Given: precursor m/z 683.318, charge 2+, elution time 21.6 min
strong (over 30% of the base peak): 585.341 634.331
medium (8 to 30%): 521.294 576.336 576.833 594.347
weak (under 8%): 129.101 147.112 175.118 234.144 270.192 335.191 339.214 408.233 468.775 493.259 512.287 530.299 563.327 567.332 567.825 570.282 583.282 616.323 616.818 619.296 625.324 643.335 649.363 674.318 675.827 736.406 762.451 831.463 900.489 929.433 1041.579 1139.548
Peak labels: 634.331 parent-H3PO4 2+ | 129.101 y1-H2O | 270.192 b2 | 339.214 b3-H3PO4 | 674.318 parent-H2O 2+ | 762.451 y7 | 619.296 b5-H3PO4 | 493.259 y5 | 649.363 y6 | 234.144 y2 | 831.463 y8-H3PO4 | 929.433 y8 | 147.112 y1 | 335.191 y3
Ranked matches:
  RLS(+79.97)S(+79.97)LRASTSK - almost certain
Monoisotopic mass: 1364.6214 Da
Intensity explained: 25%
Cleavages seen: 8 of 10
Protein match: Small ribosomal subunit protein eS6 (Rps6, P62754)
Position in protein: 233-243
Species: Mus musculus
Precursor neutral mass: 1364.621 Da

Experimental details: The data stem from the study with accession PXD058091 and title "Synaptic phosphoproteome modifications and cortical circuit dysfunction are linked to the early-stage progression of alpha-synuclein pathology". This sample is of Mus musculus origin. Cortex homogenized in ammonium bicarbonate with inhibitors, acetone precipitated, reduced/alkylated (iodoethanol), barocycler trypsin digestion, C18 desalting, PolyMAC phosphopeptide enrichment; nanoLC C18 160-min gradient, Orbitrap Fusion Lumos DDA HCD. Experimental condition: strain: C57; material: sensorimotor cortex homogenate; treatment: alpha-synuclein preformed fibrils; time: 3 months post-injection; extract: phosphopeptide enrichment (PolyMAC). Peptides were produced with trypsin as the protease. Instrument: Orbitrap Fusion Lumos (fragmentation by HCD).